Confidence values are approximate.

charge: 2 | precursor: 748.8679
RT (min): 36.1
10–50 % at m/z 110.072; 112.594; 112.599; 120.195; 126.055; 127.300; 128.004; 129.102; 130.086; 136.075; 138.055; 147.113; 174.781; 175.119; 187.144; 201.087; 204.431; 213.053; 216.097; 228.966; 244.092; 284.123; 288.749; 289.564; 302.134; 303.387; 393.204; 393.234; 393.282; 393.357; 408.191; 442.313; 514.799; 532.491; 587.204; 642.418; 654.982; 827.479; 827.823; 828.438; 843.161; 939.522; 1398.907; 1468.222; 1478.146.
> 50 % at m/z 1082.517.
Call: AETISSTLNTAC(+57.02)TK
Estimated confidence: 90%
PTMs: carbamidomethylation on C12; Formula: C60H105N17O25S; Calculated monoisotopic mass: 1495.7188 Da; Precursor mass error: +1.6 ppm; Explained intensity: 26%; Backbone bonds with an ion: 5 of 13; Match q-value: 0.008; Observed mass: 1495.721 Da
Interpreted peaks:
mz,ion
147.113,y1
408.191,y3
1082.517,y10
201.087,b2
302.134,b3
129.102,y1-H2O
130.086,y1-NH3
284.123,b3-H2O

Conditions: The specimen is from Schistosoma mansoni. Protease: trypsin. Instrument | Q Exactive HF.